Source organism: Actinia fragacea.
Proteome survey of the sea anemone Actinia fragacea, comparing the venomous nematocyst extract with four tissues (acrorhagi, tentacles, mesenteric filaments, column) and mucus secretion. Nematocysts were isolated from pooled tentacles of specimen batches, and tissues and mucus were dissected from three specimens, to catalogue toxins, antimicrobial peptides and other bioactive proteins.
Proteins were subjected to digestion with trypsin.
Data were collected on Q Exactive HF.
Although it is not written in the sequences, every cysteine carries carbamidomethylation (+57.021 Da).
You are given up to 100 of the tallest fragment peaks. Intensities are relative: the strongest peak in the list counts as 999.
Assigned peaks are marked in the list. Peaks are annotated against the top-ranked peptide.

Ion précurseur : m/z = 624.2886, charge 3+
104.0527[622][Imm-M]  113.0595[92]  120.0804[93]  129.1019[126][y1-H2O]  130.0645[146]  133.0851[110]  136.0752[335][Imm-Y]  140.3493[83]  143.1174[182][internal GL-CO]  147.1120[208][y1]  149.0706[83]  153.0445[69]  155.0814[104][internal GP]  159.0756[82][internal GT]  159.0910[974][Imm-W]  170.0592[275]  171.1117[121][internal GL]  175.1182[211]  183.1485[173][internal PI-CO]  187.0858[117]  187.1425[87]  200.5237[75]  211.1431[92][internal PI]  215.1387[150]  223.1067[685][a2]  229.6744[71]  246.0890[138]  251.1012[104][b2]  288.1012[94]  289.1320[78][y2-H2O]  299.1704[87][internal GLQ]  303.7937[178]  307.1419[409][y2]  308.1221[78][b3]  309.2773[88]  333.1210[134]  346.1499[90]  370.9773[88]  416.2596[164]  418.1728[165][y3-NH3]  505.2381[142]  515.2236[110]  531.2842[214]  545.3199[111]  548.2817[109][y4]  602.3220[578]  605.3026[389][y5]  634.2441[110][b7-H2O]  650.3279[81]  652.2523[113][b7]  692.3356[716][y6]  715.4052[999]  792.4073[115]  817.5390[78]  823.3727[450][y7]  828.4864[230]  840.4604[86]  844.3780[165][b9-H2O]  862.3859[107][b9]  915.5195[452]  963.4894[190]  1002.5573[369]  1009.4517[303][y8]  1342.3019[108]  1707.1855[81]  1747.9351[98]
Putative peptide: SYGEGTGPIWMSGLQCK (0.99)
Elemental formula: C81H123N21O26S2; Calculated mass: 1869.8390 Da; Matched intensity: 51%; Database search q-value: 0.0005; From protein: Scavenger receptor cysteine-rich type 1 protein M130-like (LOC116298748, A0A6P8ID18); Location: 486-502; Observed mass: 1869.844 Da